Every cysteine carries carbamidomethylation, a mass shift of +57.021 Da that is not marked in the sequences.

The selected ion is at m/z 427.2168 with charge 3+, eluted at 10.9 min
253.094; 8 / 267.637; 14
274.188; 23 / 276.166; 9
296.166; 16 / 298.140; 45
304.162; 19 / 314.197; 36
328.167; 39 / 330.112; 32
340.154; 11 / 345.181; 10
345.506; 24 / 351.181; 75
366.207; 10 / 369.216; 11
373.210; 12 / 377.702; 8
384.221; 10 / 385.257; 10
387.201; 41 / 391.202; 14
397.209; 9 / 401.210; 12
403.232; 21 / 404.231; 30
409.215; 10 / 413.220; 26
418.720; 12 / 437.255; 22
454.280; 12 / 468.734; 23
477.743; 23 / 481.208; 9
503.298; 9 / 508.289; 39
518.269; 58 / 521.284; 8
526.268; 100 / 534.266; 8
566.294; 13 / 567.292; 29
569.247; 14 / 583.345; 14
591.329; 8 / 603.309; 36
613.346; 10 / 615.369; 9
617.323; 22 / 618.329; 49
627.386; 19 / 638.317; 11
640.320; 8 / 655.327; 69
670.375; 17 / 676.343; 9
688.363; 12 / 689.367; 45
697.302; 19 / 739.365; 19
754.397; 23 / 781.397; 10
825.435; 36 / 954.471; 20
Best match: DIPEAVHNTQR
Match confidence: 99%
Could also be: none
Chemical formula: C53H86N18O19
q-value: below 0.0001
Source protein: DNA polymerase III subunit alpha (dnaE, A0A7Y4IM99)
Taxon: Myxococcus xanthus
Residues whose order the peaks leave open: D1-I2, N8-R11
Fragment matches: 526.268 (y9^2) | 351.181 (y9^3) | 655.327 (y5) | 518.269 (y4) | 298.140 (int. PEA) | 387.201 (y3-NH3) | 328.167 (y5^2) | 825.435 (y7) | 413.220 (y7^2) | 477.743 (y8^2) | 754.397 (y6) | 468.734 (y8-H2O^2) | 954.471 (y8) | 397.209 (int. PEAV) | 377.702 (y6^2) | 640.320 (precursor^2) | 534.266 (int. PEAVH)

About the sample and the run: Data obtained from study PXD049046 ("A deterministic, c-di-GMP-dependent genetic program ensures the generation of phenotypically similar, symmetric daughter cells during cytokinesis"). Sample organism: Myxococcus xanthus. Sample conditions: material: cells; treatment: biotin 100 µM and cephalexin 35 µg/ml; time: 4 h; medium: 1% CTT liquid medium; extract: streptavidin enrichment of biotinylated proteins, on-bead tryptic digest. For digestion, trypsin was used. Mass spectrometer: Orbitrap Exploris 480. Fragmentation method: HCD.